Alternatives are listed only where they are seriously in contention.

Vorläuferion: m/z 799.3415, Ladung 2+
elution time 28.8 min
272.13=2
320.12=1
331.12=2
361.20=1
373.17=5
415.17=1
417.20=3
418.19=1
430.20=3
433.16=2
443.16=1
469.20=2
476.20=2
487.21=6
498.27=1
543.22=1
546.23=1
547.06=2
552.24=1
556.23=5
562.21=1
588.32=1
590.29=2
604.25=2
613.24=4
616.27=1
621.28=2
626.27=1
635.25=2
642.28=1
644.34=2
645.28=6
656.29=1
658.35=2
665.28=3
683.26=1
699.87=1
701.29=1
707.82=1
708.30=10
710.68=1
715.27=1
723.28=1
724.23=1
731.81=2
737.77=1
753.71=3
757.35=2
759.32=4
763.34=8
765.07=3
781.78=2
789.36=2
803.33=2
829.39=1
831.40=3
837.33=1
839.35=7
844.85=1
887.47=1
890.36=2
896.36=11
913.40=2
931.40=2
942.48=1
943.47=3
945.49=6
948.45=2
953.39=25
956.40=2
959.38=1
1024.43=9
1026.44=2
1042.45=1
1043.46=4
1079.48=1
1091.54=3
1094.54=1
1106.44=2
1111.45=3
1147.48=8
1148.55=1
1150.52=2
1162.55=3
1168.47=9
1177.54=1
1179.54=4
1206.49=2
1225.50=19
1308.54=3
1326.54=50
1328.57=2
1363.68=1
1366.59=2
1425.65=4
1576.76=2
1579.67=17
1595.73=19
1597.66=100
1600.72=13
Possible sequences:
* DGVTGGSAGGMSEMWR (high, 99%)
PTMs: none
Formula: C64H100N20O24S2
Share of listed intensity explained: 59%
Bonds covered: 11 of 15
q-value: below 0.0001
Taxon: Periconia digitata
Precursor neutral mass: 1596.668 Da
Assigned peaks:
- b4, 373.17
- b5, 430.20
- b6-H2O, 469.20
- b6, 487.21
- y10^2, 556.23
- y4-NH3, 604.25
- y12^2, 613.24
- y4, 621.28
- b8, 645.28
- y5, 708.30
- b10, 759.32
- y6, 839.35
- b11, 890.36
- y7, 896.36
- y8, 953.39
- b12-H2O, 959.38
- y9, 1024.43
- b13, 1106.44
- y10, 1111.45
- y11, 1168.47
- y12, 1225.50
- y13-H2O, 1308.54
- y13, 1326.54
- precursor, 1597.66

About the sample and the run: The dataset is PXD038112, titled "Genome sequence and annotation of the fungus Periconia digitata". The sample under study is from Periconia digitata. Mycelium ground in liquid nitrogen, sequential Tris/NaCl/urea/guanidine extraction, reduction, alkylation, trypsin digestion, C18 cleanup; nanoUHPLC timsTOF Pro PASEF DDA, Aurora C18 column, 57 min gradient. Conditions of this sample: strain: Y3 (CNCM I-4278); material: mycelium. The protein sample was treated with trypsin for digestion. What were the spectra measured on? timsTOF Pro.